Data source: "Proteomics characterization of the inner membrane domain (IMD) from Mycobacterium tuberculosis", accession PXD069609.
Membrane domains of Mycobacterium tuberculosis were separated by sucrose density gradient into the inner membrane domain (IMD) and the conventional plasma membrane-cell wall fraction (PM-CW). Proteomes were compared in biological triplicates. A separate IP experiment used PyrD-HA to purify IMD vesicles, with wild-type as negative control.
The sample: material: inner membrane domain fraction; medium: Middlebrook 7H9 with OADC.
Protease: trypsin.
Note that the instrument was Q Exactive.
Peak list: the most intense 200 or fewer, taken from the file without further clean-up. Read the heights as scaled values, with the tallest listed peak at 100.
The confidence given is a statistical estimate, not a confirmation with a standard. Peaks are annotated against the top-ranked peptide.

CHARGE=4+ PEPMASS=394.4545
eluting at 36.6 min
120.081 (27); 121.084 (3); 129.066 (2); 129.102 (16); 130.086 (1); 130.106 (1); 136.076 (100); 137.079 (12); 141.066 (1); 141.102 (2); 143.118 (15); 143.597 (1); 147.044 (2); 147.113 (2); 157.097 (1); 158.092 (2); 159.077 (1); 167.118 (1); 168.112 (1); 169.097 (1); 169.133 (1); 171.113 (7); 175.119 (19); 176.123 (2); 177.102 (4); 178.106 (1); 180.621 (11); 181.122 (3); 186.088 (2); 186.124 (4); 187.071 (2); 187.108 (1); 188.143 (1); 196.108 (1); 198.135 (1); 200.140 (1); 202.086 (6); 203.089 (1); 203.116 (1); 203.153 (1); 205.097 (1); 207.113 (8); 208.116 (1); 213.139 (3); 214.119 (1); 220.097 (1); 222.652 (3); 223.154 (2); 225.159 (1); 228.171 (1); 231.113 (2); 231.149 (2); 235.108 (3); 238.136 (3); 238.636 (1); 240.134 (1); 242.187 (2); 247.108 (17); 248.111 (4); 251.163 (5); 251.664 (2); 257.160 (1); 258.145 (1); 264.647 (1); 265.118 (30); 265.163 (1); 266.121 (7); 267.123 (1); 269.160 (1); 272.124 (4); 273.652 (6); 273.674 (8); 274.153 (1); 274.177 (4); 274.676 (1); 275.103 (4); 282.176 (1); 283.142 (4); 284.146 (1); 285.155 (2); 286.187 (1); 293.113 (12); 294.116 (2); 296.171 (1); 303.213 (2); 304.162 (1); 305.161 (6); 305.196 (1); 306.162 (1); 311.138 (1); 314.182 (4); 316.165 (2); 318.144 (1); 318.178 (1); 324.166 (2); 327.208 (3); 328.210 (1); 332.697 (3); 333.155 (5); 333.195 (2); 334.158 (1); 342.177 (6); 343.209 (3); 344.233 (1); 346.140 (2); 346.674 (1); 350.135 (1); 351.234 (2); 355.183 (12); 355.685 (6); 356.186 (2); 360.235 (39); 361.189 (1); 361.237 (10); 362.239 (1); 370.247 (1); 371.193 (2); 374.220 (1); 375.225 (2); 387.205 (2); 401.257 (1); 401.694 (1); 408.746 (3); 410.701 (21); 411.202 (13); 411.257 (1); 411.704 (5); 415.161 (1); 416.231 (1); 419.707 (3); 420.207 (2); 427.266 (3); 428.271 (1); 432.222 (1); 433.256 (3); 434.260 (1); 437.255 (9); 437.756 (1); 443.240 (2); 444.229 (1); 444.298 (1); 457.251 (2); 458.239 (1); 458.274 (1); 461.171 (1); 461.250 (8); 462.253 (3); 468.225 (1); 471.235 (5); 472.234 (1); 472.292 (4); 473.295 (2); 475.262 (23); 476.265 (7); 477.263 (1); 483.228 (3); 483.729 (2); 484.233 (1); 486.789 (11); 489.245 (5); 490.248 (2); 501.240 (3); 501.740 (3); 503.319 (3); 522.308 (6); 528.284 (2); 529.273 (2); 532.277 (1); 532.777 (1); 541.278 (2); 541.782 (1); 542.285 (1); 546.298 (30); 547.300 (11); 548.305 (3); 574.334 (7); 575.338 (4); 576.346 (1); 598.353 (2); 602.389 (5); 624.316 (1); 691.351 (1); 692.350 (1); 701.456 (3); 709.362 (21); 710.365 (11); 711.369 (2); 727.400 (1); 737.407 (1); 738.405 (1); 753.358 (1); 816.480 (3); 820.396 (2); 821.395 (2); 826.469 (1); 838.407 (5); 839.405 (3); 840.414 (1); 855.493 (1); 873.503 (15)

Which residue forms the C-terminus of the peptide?
R, arginine.

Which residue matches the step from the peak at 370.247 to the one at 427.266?
Gap of 57.019 observed, consistent with residue mass 57.021 for glycine (G).

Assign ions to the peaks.
- Imm-F, 120.081
- Imm-F 13C, 121.084
- internal GA, 129.066
- Imm-Y, 136.076
- Imm-Y 13C, 137.079
- b3-H2O++, 141.102
- y2-NH3++, 143.597
- y1-NH3+, 158.092
- internal AD-CO, 159.077
- y1+, 175.119
- y1+ 13C, 176.123
- internal GF-CO, 177.102
- internal GF-CO 13C, 178.106
- y3++, 180.621
- y3++ 13C, 181.122
- internal GAG, 186.088
- internal KG, 186.124
- internal AD, 187.071
- internal GF, 205.097
- internal YA-CO, 207.113
- internal YA-CO 13C, 208.116
- b2-NH3+, 225.159
- internal YA, 235.108
- y4++, 238.136
- y4++ 13C, 238.636
- b2+, 242.187
- internal KGA, 257.160
- y5-H2O++, 264.647
- internal YE-CO, 265.118
- internal YE-CO 13C, 266.121
- internal YE-CO 13C2, 267.123
- y5++, 273.652
- y5++ 13C, 274.153
- internal YE-H2O, 275.103
- internal FY-CO, 283.142
- internal FY-CO 13C, 284.146
- y2-NH3+, 286.187
- internal YE, 293.113
- internal YE 13C, 294.116
- y2+, 303.213
- internal FY, 311.138
- internal KGAG, 314.182
- internal GAGF, 333.155
- y12++++, 334.158
- y3-NH3+, 343.209
- y6-NH3++, 346.674
- internal YAD, 350.135
- y6++, 355.183
- y6++ 13C, 355.685
- y6++ 13C2, 356.186
- y3+, 360.235
- y3+ 13C, 361.237
- y3+ 13C2, 362.239
- b4+, 370.247
- y7-H2O++, 410.701
- y7-H2O++ 13C, 411.202
- y7-H2O++ 13C2, 411.704
- y7++, 419.707
- y7++ 13C, 420.207
- b5+, 427.266
- b5+ 13C, 428.271
- y4-H2O+, 457.251
- y4-NH3+, 458.239
- y4+, 475.262
- y4+ 13C, 476.265
- y4+ 13C2, 477.263
- y8++, 501.240
- y8++ 13C, 501.740
- y5-H2O+, 528.284
- y5-NH3+, 529.273
- y5+, 546.298
- y5+ 13C, 547.300
- y5+ 13C2, 548.305
- b6+, 574.334
- b6+ 13C, 575.338
- b6+ 13C2, 576.346
- y6-H2O+, 691.351
- y6+, 709.362
- y6+ 13C, 710.365
- y6+ 13C2, 711.369
- y7-H2O+, 820.396
- y7+, 838.407
- y7+ 13C, 839.405
- y7+ 13C2, 840.414

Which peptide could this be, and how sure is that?
LKGAGFYEYADGKR - 99%